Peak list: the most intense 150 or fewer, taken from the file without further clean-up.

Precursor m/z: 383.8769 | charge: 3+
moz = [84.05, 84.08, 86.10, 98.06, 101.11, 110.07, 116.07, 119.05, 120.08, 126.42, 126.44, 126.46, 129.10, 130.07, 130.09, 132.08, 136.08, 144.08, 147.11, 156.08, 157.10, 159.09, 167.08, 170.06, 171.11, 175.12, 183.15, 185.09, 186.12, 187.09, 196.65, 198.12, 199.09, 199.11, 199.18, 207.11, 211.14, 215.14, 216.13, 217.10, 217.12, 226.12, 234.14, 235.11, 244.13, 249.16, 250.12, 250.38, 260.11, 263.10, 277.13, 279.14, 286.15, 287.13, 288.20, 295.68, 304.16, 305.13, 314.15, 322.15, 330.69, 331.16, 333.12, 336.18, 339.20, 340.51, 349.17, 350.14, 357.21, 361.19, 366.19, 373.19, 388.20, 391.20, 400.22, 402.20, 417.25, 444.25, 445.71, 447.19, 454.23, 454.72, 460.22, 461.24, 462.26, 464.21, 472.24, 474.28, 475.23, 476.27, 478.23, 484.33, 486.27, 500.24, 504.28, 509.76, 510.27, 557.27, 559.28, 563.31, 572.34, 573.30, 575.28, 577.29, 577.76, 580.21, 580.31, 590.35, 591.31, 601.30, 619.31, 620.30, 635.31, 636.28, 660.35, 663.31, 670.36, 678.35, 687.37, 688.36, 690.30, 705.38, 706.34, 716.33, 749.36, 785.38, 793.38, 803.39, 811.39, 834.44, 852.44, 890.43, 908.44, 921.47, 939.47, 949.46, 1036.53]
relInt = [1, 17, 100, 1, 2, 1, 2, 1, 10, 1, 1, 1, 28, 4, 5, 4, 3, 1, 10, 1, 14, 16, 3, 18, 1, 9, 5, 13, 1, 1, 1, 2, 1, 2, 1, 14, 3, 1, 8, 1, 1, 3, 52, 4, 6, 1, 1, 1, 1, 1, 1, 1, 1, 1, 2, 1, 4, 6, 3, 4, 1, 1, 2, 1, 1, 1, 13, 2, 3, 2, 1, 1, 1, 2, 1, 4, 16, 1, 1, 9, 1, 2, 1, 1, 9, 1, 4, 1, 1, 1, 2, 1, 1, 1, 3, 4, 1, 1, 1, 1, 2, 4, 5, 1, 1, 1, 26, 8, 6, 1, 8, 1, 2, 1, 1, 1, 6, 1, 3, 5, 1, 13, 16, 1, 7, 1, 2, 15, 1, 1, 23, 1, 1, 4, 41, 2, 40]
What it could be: {"LPSFDKIDSK": "confident, 99%"}
Modified residues: none; Formula: C52H84N12O17; Monoisotopic mass: 1148.6077 Da; Error: +1.0 ppm; Bond coverage: 9 of 9; From protein: Delta(14)-sterol reductase (SMACR_01125, A0A8S8ZP28); Measured neutral mass: 1148.609 Da; Order taken from the database: none
Fragment assignments: 84.08 -> Imm-K-17; 86.10 -> Imm-L/I; 101.11 -> Imm-K; 120.08 -> Imm-F; 129.10 -> y(1)-18; 130.09 -> y(1)-17; 147.11 -> y(1); 157.10 -> internal PS-28; 167.08 -> internal PS-18; 183.15 -> a(2); 185.09 -> internal PS; 207.11 -> internal SF-28; 211.14 -> b(2); 216.13 -> y(2)-18; 217.10 -> internal SF-18; 217.12 -> y(2)-17; 234.14 -> y(2); 235.11 -> internal SF; 244.13 -> internal DK; 263.10 -> internal FD; 295.68 -> y(5)^2; 331.16 -> y(3)-18; 336.18 -> b(6)-17^2; 349.17 -> y(3); 350.14 -> internal SFD; 357.21 -> internal DKI; 391.20 -> internal FDK; 444.25 -> y(4)-18; 447.19 -> internal PSFD; 461.24 -> y(8)-18^2; 462.26 -> y(4); 472.24 -> internal DKID; 478.23 -> internal SFDK; 504.28 -> internal FDKI; 509.76 -> y(9)-18^2; 510.27 -> y(9)-18^2 M+1; 572.34 -> y(5)-18; 575.28 -> internal PSFDK; 590.35 -> y(5); 670.36 -> b(6)-18; 687.37 -> y(6)-18; 705.38 -> y(6); 834.44 -> y(7)-18; 852.44 -> y(7); 921.47 -> y(8)-18; 939.47 -> y(8); 1036.53 -> y(9)

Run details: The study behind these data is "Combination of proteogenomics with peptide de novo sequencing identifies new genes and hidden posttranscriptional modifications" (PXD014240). In terms of species, the sample is from Sordaria macrospora. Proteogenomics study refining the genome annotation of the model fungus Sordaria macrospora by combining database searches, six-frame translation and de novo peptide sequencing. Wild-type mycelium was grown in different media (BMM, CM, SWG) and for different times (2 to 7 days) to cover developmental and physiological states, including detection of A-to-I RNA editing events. The sample: strain: R19027 (wild type); genotype: wild type; genome: PRJNA391581; material: mycelium; time: 7 days; medium: BMM liquid medium; method: trypsin digestion, pH 8. The proteins were cleaved with trypsin.